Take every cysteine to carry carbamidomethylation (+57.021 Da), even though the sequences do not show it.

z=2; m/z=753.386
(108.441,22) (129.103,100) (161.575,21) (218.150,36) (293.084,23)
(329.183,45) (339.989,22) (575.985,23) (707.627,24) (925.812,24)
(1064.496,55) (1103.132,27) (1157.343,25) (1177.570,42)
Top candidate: KAELTDCLQTQAK
Reliability: strong, 90%
Competing matches: -
Modified residues: only the fixed ones
Share of listed intensity explained: 57%
Residues whose order the peaks leave open: K1-E3, T5-Q11, A12-K13
Annotated peaks: y1-H2O at 129.103, y2 at 218.150, b3 at 329.183, y9 at 1064.496, y10 at 1177.570

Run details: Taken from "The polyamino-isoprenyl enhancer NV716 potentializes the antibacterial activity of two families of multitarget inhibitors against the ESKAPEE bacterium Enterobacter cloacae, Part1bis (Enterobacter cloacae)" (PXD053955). organism=Enterobacter cloacae. The study tests whether the membrane-permeabilizing enhancer NV716 lets oxadiazolone (OX) and cyclipostin/cyclophostin (CyC) inhibitors act on Enterobacter cloacae. It identifies their protein targets by click-chemistry activity-based protein profiling. Cultures were treated with alkyne probes iBPyneOX or CyC32yne plus NV716, or DMSO plus NV716 as the control. Biotin-clicked proteins were enriched on streptavidin and compared by label-free quantification. Protease: trypsin. Acquisition was done on Q Exactive Plus. Where isotope peaks gave a fragment's charge, it was converted to its singly charged m/z.